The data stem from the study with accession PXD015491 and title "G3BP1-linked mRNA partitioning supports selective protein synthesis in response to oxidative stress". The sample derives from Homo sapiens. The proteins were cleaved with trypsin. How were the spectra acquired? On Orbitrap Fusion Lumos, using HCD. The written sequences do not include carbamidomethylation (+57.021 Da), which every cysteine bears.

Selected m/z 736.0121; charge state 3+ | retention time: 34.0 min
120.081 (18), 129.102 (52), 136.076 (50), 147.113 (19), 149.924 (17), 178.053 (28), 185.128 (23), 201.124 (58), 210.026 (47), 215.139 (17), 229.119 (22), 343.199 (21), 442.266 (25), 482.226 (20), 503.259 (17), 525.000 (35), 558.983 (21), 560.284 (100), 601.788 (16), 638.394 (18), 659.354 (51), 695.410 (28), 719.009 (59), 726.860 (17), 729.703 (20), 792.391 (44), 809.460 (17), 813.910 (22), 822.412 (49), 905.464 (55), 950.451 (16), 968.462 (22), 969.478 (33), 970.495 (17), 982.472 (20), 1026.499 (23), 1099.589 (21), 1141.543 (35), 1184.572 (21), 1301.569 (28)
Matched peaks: y1 +R(+10) 185.128, y3 +GT 343.199, y4 +V 442.266, y6 +PV 638.394, y7 +G 695.410, y8 +N 809.460, y9 +C 969.478, y10 +G 1026.499, y11 +D 1141.543, y12 +C 1301.569, b4 482.226, b7 +PNV 792.391, b8 +I 905.464
Best match: NMVHPNVICDGCNGPVVGTR(+10)
Conf.: secure
Also possible: none in contention
Calculated monoisotopic mass: 2205.0117 Da
Precursor error: +1.3 ppm
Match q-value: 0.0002
From protein: Sequestosome-1 (SQSTM1, Q13501)
Position in protein: 120-139
Taxon: Homo sapiens
Measured neutral mass: 2205.014 Da
Order not shown by the fragments: N1-H4, P5-V7, P15-V16, G18-T19